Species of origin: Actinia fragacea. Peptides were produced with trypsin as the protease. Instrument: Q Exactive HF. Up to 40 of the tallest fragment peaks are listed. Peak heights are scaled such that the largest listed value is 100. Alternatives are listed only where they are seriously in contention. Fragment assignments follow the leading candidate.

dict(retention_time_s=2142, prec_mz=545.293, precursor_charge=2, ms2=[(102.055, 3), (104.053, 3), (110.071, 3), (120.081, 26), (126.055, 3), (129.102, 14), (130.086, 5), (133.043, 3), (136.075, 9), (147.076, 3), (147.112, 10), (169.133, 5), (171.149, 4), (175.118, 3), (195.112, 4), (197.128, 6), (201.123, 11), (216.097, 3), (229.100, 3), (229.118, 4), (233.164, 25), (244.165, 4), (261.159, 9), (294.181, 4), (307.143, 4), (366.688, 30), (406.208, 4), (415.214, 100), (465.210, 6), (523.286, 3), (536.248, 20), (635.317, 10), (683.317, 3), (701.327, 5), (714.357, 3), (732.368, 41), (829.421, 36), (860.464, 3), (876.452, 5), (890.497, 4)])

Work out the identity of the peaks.
147.112 y1; 307.143 y2; 465.210 y4; 536.248 y5; 635.317 y6; 732.368 y7; 366.688 y7^2; 829.421 y8; 415.214 y8^2; 261.159 b2; 129.102 y1-H2O; 130.086 y1-NH3; 714.357 y7-H2O; 406.208 y8-H2O^2; 233.164 a2; 169.133 internal PV-CO; 195.112 internal PP; 197.128 internal PV; 294.181 internal PPV; 523.286 internal PPVAGT; 120.081 F immonium; 133.043 C(cam) immonium

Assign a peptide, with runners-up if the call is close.
- LFPPVAGTC(+57.02)K, 0.99